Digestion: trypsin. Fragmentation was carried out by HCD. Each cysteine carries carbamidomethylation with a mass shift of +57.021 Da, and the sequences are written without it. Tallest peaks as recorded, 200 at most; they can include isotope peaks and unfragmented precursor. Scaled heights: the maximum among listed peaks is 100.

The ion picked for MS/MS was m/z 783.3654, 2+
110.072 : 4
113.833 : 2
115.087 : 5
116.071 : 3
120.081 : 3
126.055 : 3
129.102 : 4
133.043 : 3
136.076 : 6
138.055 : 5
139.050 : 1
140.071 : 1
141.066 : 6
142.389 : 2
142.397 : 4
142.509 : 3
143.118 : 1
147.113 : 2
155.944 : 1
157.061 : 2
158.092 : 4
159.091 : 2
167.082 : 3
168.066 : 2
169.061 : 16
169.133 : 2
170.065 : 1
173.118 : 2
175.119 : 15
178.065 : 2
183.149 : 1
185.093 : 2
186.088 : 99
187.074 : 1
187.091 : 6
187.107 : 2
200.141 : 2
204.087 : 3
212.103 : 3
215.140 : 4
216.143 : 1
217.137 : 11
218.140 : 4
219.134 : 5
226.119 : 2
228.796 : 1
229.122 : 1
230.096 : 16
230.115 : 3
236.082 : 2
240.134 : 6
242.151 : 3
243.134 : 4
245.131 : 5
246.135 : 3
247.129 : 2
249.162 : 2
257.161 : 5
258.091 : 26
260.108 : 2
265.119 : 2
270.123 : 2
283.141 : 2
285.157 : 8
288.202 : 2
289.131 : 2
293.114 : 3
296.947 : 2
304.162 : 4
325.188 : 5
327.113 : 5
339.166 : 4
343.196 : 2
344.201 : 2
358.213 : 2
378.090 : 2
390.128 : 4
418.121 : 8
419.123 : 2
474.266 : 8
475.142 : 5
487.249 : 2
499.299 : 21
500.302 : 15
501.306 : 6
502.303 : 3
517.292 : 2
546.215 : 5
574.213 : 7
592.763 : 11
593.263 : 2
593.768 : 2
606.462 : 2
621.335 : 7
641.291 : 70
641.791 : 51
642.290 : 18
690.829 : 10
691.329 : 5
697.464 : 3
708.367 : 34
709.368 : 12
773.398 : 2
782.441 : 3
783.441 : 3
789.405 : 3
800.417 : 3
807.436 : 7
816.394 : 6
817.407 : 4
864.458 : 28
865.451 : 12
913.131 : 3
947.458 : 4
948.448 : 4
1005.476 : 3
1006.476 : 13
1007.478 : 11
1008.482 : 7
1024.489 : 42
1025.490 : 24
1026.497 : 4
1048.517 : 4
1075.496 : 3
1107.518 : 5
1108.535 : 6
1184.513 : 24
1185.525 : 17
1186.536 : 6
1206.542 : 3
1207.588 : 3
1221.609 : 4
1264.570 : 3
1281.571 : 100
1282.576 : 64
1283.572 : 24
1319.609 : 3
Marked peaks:
175.119,y_1 +R
304.162,y_2 +E
474.266,y_4 +GI
621.335,y_5 +F
708.367,y_6 +S
807.436,y_7 +V
864.458,y_8 +G
1024.489,y_9 +C
1184.513,y_10 +C
592.763,y_10²⁺
1281.571,y_11 +P
641.291,y_11²⁺
690.829,y_12²⁺ +V
186.088,b_2 +AN
285.157,b_3 +V
1006.476,y_9-H2O
169.061,b_2-NH3
158.092,a_2
257.161,a_3
187.107,internal VS
215.140,internal IE-CO
230.096,internal PC-CO
243.134,internal IE
258.091,internal PC
378.090,internal CCG
418.121,internal PCC
475.142,internal PCCG
574.213,internal PCCGV
120.081,immonium F
133.043,immonium C(cam)
170.065,b_2-NH3 iso1
187.091,b_2 iso1
216.143,internal IE-CO iso1
419.123,internal PCC iso1
593.263,y_10²⁺ iso1
593.768,y_10²⁺ iso2
641.791,y_11²⁺ iso1
642.290,y_11²⁺ iso2
691.329,y_12²⁺ iso1
709.368,y_6 iso1
1007.478,y_9-H2O iso1
1008.482,y_9-H2O iso2
1025.490,y_9 iso1
1026.497,y_9 iso2
1185.525,y_10 iso1
1186.536,y_10 iso2
1282.576,y_11 iso1
1283.572,y_11 iso2
Ranked matches:
#1 ANVPCCGVSFGIER [99%]
PTMs: only the fixed ones
Molecular formula: C65H104N20O21S2
Calculated monoisotopic mass: 1564.7126 Da
Precursor error: +2.3 ppm
Share of listed intensity explained: 73%
Bond coverage: 11 of 13
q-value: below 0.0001
Neutral mass: 1564.716 Da